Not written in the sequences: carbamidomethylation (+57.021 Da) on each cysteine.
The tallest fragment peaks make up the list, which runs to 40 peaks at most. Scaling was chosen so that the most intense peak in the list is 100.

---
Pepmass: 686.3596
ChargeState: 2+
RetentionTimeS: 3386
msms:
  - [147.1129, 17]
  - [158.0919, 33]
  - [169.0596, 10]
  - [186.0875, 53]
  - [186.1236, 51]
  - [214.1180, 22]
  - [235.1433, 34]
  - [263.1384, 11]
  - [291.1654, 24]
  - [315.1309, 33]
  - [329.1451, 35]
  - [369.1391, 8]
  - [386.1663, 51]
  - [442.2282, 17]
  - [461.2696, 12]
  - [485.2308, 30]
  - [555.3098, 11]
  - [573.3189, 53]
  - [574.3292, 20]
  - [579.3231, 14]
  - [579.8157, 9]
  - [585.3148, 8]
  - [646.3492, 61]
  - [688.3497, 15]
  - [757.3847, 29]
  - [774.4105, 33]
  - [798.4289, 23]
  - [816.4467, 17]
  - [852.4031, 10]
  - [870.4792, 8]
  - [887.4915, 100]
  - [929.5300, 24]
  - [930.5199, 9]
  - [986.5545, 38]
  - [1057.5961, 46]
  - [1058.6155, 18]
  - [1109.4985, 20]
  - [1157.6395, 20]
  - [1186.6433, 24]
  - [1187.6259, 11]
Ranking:
1. NAEAVLQGQGLSGK	99%
Molecular formula: C57H98N18O21 | Mass error: -7.8 ppm | Observed mass: 1370.705 Da
Annotated peaks:
  147.1129 y1
  291.1654 y3
  461.2696 y5
  646.3492 y7
  774.4105 y8
  887.4915 y9
  986.5545 y10
  1057.5961 y11
  1186.6433 y12
  186.0875 b2
  315.1309 b3
  386.1663 b4
  485.2308 b5
  186.1236 y2-H2O
  757.3847 y8-NH3
  870.4792 y9-NH3
  585.3148 y12-NH3²⁺
  169.0596 b2-NH3
  369.1391 b4-NH3
  158.0919 a2
Looks chimeric with: NVDILKDPETVK (2+, m/z 685.88): b2 214.1180, b3 329.1451, b4 442.2282, b5 555.3098, y5 573.3189, y6 688.3497, b7 798.4289, y7 816.4467, y8 929.5300, y10 1157.6395

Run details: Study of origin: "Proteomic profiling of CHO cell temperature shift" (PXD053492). Derived from Cricetulus griseus. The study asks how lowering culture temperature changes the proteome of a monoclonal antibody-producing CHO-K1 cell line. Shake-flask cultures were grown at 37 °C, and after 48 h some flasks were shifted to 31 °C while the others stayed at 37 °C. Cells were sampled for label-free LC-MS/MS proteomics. Recorded for this sample: strain: CHO-K1 (monoclonal antibody producing); material: cells; medium: SFM-II; treatment: temperature shift to 31 °C. The sample was digested using trypsin. The fragmentation method was HCD, and the measurements were made on Orbitrap Eclipse.